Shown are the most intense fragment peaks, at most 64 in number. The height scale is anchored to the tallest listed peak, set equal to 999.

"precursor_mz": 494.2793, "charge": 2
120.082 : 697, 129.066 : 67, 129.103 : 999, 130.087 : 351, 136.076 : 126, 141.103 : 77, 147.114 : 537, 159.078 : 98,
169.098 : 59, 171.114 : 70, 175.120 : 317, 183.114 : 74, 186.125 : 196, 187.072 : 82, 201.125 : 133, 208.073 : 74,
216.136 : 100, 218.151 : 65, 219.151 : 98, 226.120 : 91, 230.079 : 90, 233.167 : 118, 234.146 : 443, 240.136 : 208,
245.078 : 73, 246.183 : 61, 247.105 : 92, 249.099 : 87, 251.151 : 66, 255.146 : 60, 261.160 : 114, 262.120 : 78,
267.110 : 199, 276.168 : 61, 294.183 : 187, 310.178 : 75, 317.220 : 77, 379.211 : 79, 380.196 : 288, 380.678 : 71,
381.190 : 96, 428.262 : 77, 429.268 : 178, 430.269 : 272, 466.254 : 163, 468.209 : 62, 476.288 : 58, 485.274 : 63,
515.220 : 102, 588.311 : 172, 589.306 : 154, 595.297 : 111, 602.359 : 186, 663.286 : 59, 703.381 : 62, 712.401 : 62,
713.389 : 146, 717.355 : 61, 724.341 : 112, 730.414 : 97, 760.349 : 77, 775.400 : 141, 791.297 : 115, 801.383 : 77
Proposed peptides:
1. EKQGLDAVK, firm, 99%
Precursor error: +4.4 ppm; Intensity explained: 29%; Residues whose order the peaks leave open: E1-K2, G4-D6
Explained peaks:
120.082 : 697 [?], 129.066 : 67 [?], 129.103 : 999 [y1-H2O+], 130.087 : 351 [y1-NH3+], 136.076 : 126 [?], 141.103 : 77 [?], 147.114 : 537 [y1+], 159.078 : 98 [?],
169.098 : 59 [?], 171.114 : 70 [?], 175.120 : 317 [?], 183.114 : 74 [?], 186.125 : 196 [?], 187.072 : 82 [?], 201.125 : 133 [?], 208.073 : 74 [?],
216.136 : 100 [?], 218.151 : 65 [?], 219.151 : 98 [?], 226.120 : 91 [?], 230.079 : 90 [?], 233.167 : 118 [?], 234.146 : 443 [?], 240.136 : 208 [b2-H2O+],
245.078 : 73 [?], 246.183 : 61 [y2+], 247.105 : 92 [?], 249.099 : 87 [?], 251.151 : 66 [?], 255.146 : 60 [?], 261.160 : 114 [?], 262.120 : 78 [?],
267.110 : 199 [?], 276.168 : 61 [?], 294.183 : 187 [?], 310.178 : 75 [?], 317.220 : 77 [y3+], 379.211 : 79 [?], 380.196 : 288 [?], 380.678 : 71 [?],
381.190 : 96 [?], 428.262 : 77 [?], 429.268 : 178 [?], 430.269 : 272 [?], 466.254 : 163 [?], 468.209 : 62 [?], 476.288 : 58 [?], 485.274 : 63 [precursor-H2O++],
515.220 : 102 [?], 588.311 : 172 [?], 589.306 : 154 [?], 595.297 : 111 [?], 602.359 : 186 [y6+], 663.286 : 59 [?], 703.381 : 62 [?], 712.401 : 62 [y7-H2O+],
713.389 : 146 [y7-NH3+], 717.355 : 61 [?], 724.341 : 112 [?], 730.414 : 97 [y7+], 760.349 : 77 [?], 775.400 : 141 [?], 791.297 : 115 [?], 801.383 : 77 [?]

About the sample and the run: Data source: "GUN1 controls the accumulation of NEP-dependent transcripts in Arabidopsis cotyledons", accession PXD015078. Source species: Arabidopsis thaliana. Experimental condition: strain: Col-0; genotype: wild type; material: seedlings (cotyledons); treatment: lincomycin; time: 6 days after sowing; extract: soluble protein fraction. Proteolysis: trypsin. Recorded on Q Exactive.